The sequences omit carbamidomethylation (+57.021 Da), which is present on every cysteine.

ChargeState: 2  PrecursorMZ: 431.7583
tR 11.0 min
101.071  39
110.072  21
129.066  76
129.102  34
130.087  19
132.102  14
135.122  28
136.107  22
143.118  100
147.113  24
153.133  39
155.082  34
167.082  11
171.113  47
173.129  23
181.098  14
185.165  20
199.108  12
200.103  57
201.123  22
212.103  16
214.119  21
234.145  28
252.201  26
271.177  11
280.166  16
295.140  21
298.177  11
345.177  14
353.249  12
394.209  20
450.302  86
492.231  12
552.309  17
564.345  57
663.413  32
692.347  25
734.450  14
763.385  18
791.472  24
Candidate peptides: {"AGAVNPTVK(+6)": "99%"}
PTMs: a heavy SILAC label on K9 | Formula: C31[13C]6H65N11O12 | Monoisotopic mass: 861.5015 Da | Intensity explained: 70% | Backbone bonds with an ion: 8 of 8 | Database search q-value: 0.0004 | Organism: Mus musculus | Observed mass: 861.502 Da | Stretches of unproven order: none
Fragment annotation: y1+ 153.133, y2+ 252.201, y3+ 353.249, y4+ 450.302, y5+ 564.345, y6+ 663.413, y7+ 734.450, y8+ 791.472, b2+ 129.066, b3+ 200.103, y1-H2O+ 135.122, y1-NH3+ 136.107, a2+ 101.071, AV-CO internal 143.118, AV internal 171.113, TV-CO internal 173.129, PT-H2O internal 181.098, PT internal 199.108, TV internal 201.123, NP internal 212.103, VN internal 214.119, PTV-H2O internal 280.166, PTV internal 298.177

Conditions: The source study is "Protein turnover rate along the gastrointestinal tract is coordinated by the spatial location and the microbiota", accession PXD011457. Derived from Mus musculus. The peptides come from proteins digested with trypsin. The method of fragmentation was HCD.